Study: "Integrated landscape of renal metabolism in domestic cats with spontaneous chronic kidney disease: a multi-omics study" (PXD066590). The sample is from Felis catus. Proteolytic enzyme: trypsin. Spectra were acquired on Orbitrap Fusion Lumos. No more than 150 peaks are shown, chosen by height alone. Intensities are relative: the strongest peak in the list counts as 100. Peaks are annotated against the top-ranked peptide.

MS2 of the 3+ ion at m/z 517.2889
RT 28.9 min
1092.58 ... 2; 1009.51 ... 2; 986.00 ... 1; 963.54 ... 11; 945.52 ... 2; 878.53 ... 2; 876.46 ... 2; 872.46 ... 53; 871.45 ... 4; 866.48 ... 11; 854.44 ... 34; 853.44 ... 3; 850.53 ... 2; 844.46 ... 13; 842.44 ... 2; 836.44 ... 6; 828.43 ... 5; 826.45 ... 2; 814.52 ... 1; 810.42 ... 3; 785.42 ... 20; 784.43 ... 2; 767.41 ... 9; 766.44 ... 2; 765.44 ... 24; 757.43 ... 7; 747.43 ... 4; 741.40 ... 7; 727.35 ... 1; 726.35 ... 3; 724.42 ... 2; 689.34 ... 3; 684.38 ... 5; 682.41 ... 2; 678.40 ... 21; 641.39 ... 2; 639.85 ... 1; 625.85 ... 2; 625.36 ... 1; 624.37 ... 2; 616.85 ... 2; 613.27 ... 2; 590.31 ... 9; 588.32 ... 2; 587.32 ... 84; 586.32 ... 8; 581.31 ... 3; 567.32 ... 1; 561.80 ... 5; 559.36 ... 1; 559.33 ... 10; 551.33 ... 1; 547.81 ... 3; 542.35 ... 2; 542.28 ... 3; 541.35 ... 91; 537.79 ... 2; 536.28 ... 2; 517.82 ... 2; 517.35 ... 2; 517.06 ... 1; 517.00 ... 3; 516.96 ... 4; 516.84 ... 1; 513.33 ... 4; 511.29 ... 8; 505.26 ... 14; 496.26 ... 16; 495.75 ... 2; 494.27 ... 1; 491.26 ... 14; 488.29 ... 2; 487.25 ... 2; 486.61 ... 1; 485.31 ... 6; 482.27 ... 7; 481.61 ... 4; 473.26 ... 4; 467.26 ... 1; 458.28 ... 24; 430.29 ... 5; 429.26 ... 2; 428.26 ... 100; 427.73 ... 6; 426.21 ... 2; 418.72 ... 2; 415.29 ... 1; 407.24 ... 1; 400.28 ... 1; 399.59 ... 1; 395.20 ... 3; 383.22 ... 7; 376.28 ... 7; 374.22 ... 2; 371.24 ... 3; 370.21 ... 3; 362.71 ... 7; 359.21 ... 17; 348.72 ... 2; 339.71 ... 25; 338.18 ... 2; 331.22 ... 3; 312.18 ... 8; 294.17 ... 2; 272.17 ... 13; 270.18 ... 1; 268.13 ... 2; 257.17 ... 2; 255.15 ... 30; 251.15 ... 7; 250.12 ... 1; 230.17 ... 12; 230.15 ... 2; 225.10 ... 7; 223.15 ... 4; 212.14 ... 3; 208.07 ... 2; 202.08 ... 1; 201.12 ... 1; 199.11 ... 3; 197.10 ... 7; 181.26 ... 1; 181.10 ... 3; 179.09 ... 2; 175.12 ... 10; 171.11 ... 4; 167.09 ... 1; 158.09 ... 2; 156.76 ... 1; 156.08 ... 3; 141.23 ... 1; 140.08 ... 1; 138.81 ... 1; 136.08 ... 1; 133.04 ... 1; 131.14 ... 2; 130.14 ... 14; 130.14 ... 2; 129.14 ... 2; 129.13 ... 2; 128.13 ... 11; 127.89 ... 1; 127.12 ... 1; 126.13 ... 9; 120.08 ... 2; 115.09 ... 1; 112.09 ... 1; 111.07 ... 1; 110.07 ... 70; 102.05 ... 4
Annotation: 175.12 -> y1; 272.17 -> y2; 371.24 -> y3; 428.26 -> y4; 541.35 -> y5; 678.40 -> y6; 339.71 -> y6++; 765.44 -> y7; 383.22 -> y7++; 866.48 -> y8; 963.54 -> y9; 482.27 -> y9++; 1092.58 -> y10; 359.21 -> b1; 458.28 -> b2; 587.32 -> b3; 684.38 -> b4; 785.42 -> b5; 872.46 -> b6; 1009.51 -> b7; 505.26 -> b7++; 561.80 -> b8++; 590.31 -> b9++; 639.85 -> b10++; 158.09 -> y1-NH3; 255.15 -> y2-NH3; 747.43 -> y7-H2O; 374.22 -> y7-H2O++; 945.52 -> y9-H2O; 537.79 -> y10-H2O++; 767.41 -> b5-H2O; 854.44 -> b6-H2O; 496.26 -> b7-H2O++; 581.31 -> b9-H2O++; 331.22 -> a1; 430.29 -> a2; 559.33 -> a3; 757.43 -> a5; 844.46 -> a6; 511.29 -> prec-H2O+++; 171.11 -> int LG; 181.10 -> int PT-H2O; 197.10 -> int SH-CO; 199.11 -> int PT; 223.15 -> int HL-CO; 225.10 -> int SH; 251.15 -> int HL; 270.18 -> int LGV; 338.18 -> int SHL; 395.20 -> int SHLG; 407.24 -> int HLGV; 536.28 -> int PTSHL; 102.05 -> imm(E); 110.07 -> imm(H); 112.09 -> imm(R-NH3); 230.17 -> cleaved tag; 126.13 -> reporter ion; 127.12 -> reporter ion; 128.13 -> reporter ion; 129.13 -> reporter ion; 129.14 -> reporter ion; 130.14 -> reporter ion; 130.14 -> reporter ion; 131.14 -> reporter ion; 111.07 -> imm(H) 13C; 429.26 -> y4 13C; 542.35 -> y5 13C; 588.32 -> b3 13C; 766.44 -> y7 13C
Possible sequences:
1. (+229.16)-EVEPTSHLGVPR (confidence 0.99)
Modifications: a TMT 6/10/11-plex tag on the N-terminus
Calculated mass: 1548.8463 Da
Precursor error: -0.9 ppm
Explained intensity: 81%
Cleavages seen: 11 of 11
Protein match: Long-chain-fatty-acid--CoA ligase ACSBG1 (ACSBG1, A0ABI7Z3X1)
Residues: 434-445
Observed mass: 1548.845 Da
Order not shown by the fragments: none